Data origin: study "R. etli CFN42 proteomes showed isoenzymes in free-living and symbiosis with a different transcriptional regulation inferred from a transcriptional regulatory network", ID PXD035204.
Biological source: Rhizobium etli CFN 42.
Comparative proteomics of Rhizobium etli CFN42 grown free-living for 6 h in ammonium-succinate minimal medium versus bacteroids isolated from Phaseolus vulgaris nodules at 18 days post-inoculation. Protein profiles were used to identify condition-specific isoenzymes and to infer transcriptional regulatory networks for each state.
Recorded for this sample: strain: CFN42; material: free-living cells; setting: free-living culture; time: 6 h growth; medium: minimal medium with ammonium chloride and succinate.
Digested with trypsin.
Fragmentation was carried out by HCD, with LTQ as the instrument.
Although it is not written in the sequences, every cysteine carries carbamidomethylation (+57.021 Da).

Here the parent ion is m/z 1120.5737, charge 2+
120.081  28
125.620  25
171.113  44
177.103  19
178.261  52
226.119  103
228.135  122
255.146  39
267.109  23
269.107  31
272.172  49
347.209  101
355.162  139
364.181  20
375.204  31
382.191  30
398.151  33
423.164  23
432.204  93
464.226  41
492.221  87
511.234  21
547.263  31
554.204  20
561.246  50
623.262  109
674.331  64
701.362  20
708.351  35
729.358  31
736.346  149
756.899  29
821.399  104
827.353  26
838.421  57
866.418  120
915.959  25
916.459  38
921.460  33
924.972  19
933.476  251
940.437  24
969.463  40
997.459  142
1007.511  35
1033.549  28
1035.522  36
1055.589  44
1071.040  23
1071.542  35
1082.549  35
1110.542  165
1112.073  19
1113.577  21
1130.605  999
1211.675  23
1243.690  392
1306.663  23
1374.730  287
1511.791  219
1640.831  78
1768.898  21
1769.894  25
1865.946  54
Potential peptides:
1) VAGFPQEHMLPVLFIECPR (prob. 99%)
Modifications: only the fixed ones
Calculated monoisotopic mass: 2239.1282 Da
Precursor error: +2.1 ppm
Backbone bonds with an ion: 17 of 18
Residues whose order the peaks leave open: P18-R19
Assignments: 120.08: imm(F); 171.11: b_2; 226.12: internal PQ; 228.14: b_3; 255.15: y_2-NH3; 267.11: internal EH; 269.11: internal HM; 272.17: y_2; 347.21: a_4; 355.16: internal PQE; 375.20: b_4; 382.19: internal HML; 398.15: internal EHM; 432.20: y_3; 492.22: internal PQEH; 511.23: internal EHML; 547.26: b_10-NH3++; 561.25: y_4; 623.26: internal PQEHM; 674.33: y_5; 701.36: a_7; 729.36: b_7; 736.35: internal PQEHML; 821.40: y_6; 838.42: a_8; 866.42: b_8; 933.48: y_15++; 969.46: a_9; 997.46: b_9; 1033.55: y_8; 1035.52: y_17++; 1071.04: y_18++; 1071.54: y_18++ iso1; 1082.55: a_10; 1110.54: b_10; 1113.58: y_9-NH3; 1130.61: y_9; 1243.69: y_10; 1306.66: b_12; 1374.73: y_11; 1511.79: y_12; 1640.83: y_13; 1768.90: y_14; 1769.89: y_14 iso1; 1865.95: y_15